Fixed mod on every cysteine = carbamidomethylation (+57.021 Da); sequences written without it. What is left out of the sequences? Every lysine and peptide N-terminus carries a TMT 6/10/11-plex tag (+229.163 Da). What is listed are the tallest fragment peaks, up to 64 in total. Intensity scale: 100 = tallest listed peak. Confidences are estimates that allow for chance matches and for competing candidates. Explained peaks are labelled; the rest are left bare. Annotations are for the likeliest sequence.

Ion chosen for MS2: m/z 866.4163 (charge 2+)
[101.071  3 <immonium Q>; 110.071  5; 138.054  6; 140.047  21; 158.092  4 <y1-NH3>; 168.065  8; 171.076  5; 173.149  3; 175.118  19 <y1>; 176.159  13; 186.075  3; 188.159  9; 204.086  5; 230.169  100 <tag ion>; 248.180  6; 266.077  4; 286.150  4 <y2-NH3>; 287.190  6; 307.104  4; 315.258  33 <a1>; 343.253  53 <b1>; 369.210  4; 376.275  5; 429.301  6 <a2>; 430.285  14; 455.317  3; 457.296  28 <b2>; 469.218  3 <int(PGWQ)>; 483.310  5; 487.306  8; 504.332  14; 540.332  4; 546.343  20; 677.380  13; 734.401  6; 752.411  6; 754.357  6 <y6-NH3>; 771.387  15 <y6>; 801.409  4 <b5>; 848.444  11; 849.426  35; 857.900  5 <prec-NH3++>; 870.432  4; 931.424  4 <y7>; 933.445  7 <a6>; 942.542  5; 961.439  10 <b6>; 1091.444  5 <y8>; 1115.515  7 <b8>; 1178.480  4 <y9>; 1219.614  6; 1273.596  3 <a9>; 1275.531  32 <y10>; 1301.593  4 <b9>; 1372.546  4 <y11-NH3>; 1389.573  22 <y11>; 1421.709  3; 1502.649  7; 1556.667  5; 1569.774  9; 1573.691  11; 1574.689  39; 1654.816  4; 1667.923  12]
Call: LNPSCCPGWQQR 99%
Error: -0.2 ppm; Explained intensity: 52%; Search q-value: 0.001; Source protein: EGF-like domain-containing protein (NEMVEDRAFT_v1g24372, A7SBY7); Species: Nematostella vectensis; Precursor neutral mass: 1730.818 Da; Peptide ends: one end was not made by the enzyme; Order not shown by the fragments: P7-G8

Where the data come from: Source species: Nematostella vectensis. Conditions of this sample: material: decellularized mesoglea (extracellular matrix). Peptides were produced with trypsin as the protease. Data acquired on Q Exactive.